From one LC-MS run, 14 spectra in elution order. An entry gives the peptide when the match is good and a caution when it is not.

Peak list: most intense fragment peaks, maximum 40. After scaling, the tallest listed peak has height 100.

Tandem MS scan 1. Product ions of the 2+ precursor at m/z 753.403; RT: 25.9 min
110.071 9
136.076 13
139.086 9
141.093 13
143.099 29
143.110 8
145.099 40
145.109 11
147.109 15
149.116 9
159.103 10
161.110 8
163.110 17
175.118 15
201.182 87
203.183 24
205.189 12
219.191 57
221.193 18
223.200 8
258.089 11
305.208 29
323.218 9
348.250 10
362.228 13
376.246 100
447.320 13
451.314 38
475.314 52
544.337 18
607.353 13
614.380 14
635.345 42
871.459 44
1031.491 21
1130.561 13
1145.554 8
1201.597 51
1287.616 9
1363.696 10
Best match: [iTRAQ8plex]-AVC[Carbamidomethyl]PC[Carbamidomethyl]YK[iTRAQ8plex] (confident)
Mods: an iTRAQ 8-plex tag on the N-terminus, carbamidomethylation on C3, carbamidomethylation on C5 and an iTRAQ 8-plex tag on K7
Cleavages seen: 5 of 6
Peak assignments: 451.314 [y1], 614.380 [y2], 871.459 [y4], 1031.491 [y5], 1130.561 [y6], 376.246 [b1], 475.314 [b2], 635.345 [b3], 348.250 [a1], 447.320 [a2], 607.353 [a3], 258.089 [internal-C[Carbamidomethyl]P], 136.076 [imm Y], 305.208 [intact tag]

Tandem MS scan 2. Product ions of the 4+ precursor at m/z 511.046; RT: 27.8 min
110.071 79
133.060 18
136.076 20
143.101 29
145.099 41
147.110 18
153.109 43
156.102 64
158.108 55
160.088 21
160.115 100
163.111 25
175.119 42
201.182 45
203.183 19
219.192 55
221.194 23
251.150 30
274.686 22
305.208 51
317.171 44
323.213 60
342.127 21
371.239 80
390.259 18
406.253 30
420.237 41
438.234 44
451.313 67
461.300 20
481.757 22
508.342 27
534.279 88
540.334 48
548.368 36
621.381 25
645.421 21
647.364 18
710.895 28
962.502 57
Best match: [iTRAQ8plex]-DNLK[iTRAQ8plex]PEDLHPVR (confident)
Mods: an iTRAQ 8-plex tag on the N-terminus and an iTRAQ 8-plex tag on K4
Cleavages seen: 7 of 11
Peak assignments: 175.119 [y1], 371.239 [y3], 621.381 [y5], 962.502 [y8], 481.757 [y8^2], 420.237 [b1], 534.279 [b2], 647.364 [b3], 540.334 [b4^2], 710.895 [b7^2], 342.127 [internal-PED], 110.071 [imm H]

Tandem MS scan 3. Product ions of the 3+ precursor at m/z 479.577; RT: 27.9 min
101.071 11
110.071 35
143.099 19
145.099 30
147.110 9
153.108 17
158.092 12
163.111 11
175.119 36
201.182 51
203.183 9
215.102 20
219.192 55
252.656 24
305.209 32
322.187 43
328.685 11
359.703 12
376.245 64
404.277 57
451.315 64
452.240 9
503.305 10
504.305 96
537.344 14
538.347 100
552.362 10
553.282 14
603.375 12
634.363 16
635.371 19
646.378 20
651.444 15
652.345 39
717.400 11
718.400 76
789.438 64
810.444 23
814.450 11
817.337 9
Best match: [iTRAQ8plex]-VHDQMEAFR (probable)
Mods: an iTRAQ 8-plex tag on the N-terminus
Cleavages seen: 4 of 8
Peak assignments: 175.119 [y1], 322.187 [y2], 404.277 [b1], 328.685 [b3^2], 158.092 [y1-NH3], 101.071 [imm Q], 110.071 [imm H]

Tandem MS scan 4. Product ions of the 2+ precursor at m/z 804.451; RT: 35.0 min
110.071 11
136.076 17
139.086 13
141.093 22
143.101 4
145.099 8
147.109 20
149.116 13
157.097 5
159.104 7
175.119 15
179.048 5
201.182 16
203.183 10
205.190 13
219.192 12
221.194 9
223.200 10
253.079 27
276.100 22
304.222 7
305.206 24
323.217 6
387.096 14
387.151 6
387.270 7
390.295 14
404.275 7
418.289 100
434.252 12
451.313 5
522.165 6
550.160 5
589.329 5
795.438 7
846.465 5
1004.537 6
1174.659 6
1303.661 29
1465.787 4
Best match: [iTRAQ8plex]-EGTATLVTGAVER (possible)
Peak assignments: 175.119 [y1], 1174.659 [y12], 434.252 [b1], 795.438 [precursor-H2O^2]

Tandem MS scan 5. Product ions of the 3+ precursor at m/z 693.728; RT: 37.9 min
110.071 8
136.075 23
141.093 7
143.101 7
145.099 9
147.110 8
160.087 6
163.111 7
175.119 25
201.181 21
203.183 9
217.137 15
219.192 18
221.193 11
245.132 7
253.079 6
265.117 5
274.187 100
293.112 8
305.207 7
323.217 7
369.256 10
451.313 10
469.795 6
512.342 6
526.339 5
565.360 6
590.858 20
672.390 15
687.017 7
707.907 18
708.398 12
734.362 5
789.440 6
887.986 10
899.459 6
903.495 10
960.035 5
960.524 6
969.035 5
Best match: [iTRAQ8plex]-K[iTRAQ8plex]GSGLEYAYIDVR (confident)
Mods: an iTRAQ 8-plex tag on the N-terminus and an iTRAQ 8-plex tag on K1
Cleavages seen: 9 of 12
Peak assignments: 175.119 [y1], 274.187 [y2], 899.459 [y7], 369.256 [b1^2], 469.795 [b4^2], 526.339 [b5^2], 590.858 [b6^2], 672.390 [b7^2], 707.907 [b8^2], 789.440 [b9^2], 903.495 [b11^2], 265.117 [internal-EY-CO], 293.112 [internal-EY], 136.075 [imm Y]

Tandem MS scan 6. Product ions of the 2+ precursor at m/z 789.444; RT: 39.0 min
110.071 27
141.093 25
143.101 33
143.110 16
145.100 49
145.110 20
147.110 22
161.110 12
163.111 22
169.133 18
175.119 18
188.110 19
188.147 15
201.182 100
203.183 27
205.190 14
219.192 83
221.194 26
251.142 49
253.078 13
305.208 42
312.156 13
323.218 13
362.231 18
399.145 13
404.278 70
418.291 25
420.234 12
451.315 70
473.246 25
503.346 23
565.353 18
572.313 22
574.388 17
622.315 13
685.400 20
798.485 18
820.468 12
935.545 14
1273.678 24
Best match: [iTRAQ8plex]-GMESLSFAK[iTRAQ8plex] (probable)
Mods: an iTRAQ 8-plex tag on the N-terminus and an iTRAQ 8-plex tag on K9
Cleavages seen: 3 of 8
Peak assignments: 451.315 [y1], 362.231 [b1], 622.315 [b3]

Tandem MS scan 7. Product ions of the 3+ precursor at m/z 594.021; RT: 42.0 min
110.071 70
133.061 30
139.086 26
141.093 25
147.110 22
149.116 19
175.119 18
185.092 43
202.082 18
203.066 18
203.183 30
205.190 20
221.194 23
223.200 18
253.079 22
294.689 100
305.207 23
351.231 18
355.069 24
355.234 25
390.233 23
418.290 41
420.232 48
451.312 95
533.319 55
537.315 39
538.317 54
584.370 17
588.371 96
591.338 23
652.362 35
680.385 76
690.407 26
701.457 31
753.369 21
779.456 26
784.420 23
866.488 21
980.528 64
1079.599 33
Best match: [iTRAQ8plex]-DLFVSNVIHK[iTRAQ8plex] (confident)
Mods: an iTRAQ 8-plex tag on the N-terminus and an iTRAQ 8-plex tag on K10
Cleavages seen: 9 of 9
Peak assignments: 451.312 [y1], 588.371 [y2], 294.689 [y2^2], 701.457 [y3], 351.231 [y3^2], 420.232 [b1], 533.319 [b2], 680.385 [b3], 779.456 [b4], 866.488 [b5], 980.528 [b6], 1079.599 [b7], 202.082 [internal-SN], 110.071 [imm H]

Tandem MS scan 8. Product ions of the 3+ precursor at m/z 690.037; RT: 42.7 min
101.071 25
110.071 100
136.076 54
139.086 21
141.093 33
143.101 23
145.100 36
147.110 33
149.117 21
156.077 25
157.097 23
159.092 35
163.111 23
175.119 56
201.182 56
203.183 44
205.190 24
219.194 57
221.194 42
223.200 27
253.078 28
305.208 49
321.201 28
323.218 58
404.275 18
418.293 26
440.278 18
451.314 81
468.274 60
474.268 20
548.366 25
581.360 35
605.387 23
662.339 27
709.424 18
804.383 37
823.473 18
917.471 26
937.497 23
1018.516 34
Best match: [iTRAQ8plex]-YIQNNLTINTDEIGR (confident)
Mods: an iTRAQ 8-plex tag on the N-terminus
Cleavages seen: 10 of 14
Peak assignments: 175.119 [y1], 474.268 [y4], 804.383 [y7], 917.471 [y8], 1018.516 [y9], 468.274 [b1], 581.360 [b2], 709.424 [b3], 823.473 [b4], 937.497 [b5], 440.278 [a1], 101.071 [imm Q], 136.076 [imm Y]

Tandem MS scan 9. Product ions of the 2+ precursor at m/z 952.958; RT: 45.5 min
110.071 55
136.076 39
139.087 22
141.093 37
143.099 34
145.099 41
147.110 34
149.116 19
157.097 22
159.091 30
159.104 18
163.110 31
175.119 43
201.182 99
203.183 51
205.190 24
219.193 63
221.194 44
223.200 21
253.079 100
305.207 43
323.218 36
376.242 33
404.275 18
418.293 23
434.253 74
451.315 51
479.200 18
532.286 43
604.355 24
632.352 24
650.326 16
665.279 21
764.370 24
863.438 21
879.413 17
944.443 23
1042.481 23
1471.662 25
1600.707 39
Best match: [iTRAQ8plex]-ESENVYTLWC[Carbamidomethyl]SGR (confident)
Mods: an iTRAQ 8-plex tag on the N-terminus and carbamidomethylation on C10
Cleavages seen: 8 of 12
Peak assignments: 175.119 [y1], 479.200 [y4], 665.279 [y5], 879.413 [y7], 1042.481 [y8], 1471.662 [y12], 434.253 [b1], 650.326 [b3], 764.370 [b4], 863.438 [b5], 944.443 [precursor-NH3^2], 136.076 [imm Y], 159.091 [imm W]

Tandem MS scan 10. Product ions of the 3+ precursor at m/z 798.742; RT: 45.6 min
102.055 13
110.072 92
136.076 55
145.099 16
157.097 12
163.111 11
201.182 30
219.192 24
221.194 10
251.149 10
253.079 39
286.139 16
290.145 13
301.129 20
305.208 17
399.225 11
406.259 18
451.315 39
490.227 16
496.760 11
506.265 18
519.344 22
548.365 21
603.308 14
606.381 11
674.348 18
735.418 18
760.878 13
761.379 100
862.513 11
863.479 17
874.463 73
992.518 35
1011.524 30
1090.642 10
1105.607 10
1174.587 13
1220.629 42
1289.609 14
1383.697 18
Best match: [iTRAQ8plex]-TLSEQEIDYHLSAIAERD (confident)
Mods: an iTRAQ 8-plex tag on the N-terminus
Cleavages seen: 15 of 17
Peak assignments: 290.145 [y2], 490.227 [y4], 603.308 [y5], 674.348 [y6], 761.379 [y7], 874.463 [y8], 1011.524 [y9], 506.265 [y9^2], 1174.587 [y10], 1289.609 [y11], 406.259 [b1], 519.344 [b2], 606.381 [b3], 735.418 [b4], 863.479 [b5], 992.518 [b6], 1105.607 [b7], 1220.629 [b8], 1383.697 [b9], 760.878 [b10^2], 251.149 [internal-HL], 301.129 [internal-YH], 102.055 [imm E], 110.072 [imm H], 136.076 [imm Y]

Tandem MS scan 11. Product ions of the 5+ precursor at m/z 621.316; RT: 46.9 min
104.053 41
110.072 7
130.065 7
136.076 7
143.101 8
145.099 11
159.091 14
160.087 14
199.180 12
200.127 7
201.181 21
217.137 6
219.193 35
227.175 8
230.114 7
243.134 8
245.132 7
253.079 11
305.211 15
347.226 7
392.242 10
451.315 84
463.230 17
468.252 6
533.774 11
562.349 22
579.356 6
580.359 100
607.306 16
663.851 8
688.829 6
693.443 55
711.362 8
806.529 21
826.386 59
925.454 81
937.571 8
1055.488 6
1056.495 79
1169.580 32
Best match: [iTRAQ8plex]-SLHPDPDFILWTGDDTAHVDDK[iTRAQ8plex] (probable)
Mods: an iTRAQ 8-plex tag on the N-terminus and an iTRAQ 8-plex tag on K22
Cleavages seen: 6 of 21
Peak assignments: 451.315 [y1], 688.829 [y10^2], 392.242 [b1], 533.774 [b7^2], 607.306 [b8^2], 663.851 [b9^2], 110.072 [imm H], 159.091 [imm W], 305.211 [intact tag]
Probable co-eluting peptide: [iTRAQ8plex]-SFGDDVMLIEK[iTRAQ8plex] [z=3] - 580.359 [y2], 693.443 [y3], 711.362 [b4], 806.529 [y4], 826.386 [b5], 925.454 [b6], 1056.495 [b7], 1169.580 [b8]

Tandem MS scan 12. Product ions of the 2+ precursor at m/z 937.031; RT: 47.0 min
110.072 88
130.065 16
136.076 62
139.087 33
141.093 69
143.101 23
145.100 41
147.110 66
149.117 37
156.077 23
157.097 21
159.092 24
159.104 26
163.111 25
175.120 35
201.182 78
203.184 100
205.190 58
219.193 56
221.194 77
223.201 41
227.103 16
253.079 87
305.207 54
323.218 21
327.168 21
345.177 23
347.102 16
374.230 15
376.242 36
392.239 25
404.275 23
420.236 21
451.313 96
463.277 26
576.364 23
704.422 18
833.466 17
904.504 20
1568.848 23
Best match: [iTRAQ8plex]-SALQEALEFEK[iTRAQ8plex] (probable)
Mods: an iTRAQ 8-plex tag on the N-terminus and an iTRAQ 8-plex tag on K11
Cleavages seen: 7 of 10
Peak assignments: 451.313 [y1], 392.239 [b1], 463.277 [b2], 576.364 [b3], 704.422 [b4], 833.466 [b5], 904.504 [b6]

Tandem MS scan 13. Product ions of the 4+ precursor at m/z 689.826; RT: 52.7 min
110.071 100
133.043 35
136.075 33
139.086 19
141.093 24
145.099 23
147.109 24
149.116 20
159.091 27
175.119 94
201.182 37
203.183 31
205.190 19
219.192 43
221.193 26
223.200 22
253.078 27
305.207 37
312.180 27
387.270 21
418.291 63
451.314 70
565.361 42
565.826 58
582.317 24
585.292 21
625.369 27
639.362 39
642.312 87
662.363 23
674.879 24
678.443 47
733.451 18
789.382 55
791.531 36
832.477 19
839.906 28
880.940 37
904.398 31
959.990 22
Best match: [iTRAQ8plex]-LFLLHSDFANDDC[Carbamidomethyl]DFGC[Carbamidomethyl]LHR (confident)
Mods: an iTRAQ 8-plex tag on the N-terminus, carbamidomethylation on C13 and carbamidomethylation on C17
Cleavages seen: 13 of 19
Peak assignments: 175.119 [y1], 312.180 [y2], 585.292 [y4], 642.312 [y5], 789.382 [y6], 904.398 [y7], 418.291 [b1], 565.361 [b2], 678.443 [b3], 791.531 [b4], 565.826 [b7^2], 639.362 [b8^2], 674.879 [b9^2], 110.071 [imm H], 133.043 [imm C(cam)]

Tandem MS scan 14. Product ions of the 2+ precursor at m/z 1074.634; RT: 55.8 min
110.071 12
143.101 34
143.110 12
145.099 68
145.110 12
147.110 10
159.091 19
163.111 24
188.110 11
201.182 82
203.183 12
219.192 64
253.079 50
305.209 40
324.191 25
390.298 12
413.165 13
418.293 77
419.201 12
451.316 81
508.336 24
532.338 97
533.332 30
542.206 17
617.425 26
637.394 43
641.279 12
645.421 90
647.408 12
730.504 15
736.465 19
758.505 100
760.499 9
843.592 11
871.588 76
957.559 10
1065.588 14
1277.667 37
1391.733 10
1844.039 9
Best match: [iTRAQ8plex]-LNILLPDAEEVWK[iTRAQ8plex] (confident)
Mods: an iTRAQ 8-plex tag on the N-terminus and an iTRAQ 8-plex tag on K13
Cleavages seen: 9 of 12
Peak assignments: 451.316 [y1], 637.394 [y2], 736.465 [y3], 1065.588 [y6], 1277.667 [y8], 418.293 [b1], 532.338 [b2], 645.421 [b3], 758.505 [b4], 871.588 [b5], 390.298 [a1], 617.425 [a3], 730.504 [a4], 843.592 [a5], 413.165 [internal-PDAE], 542.206 [internal-PDAEE], 641.279 [internal-PDAEEV], 159.091 [imm W], 305.209 [intact tag]

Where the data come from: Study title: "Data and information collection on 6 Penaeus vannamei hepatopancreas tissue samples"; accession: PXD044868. The sample was taken from Penaeus vannamei. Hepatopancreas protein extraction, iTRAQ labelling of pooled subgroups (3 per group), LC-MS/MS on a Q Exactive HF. Sample details: material: hepatopancreas; treatment: white spot syndrome virus infection; time: 12 h post infection. Protein digestion was performed with trypsin. Recorded on Q Exactive HF.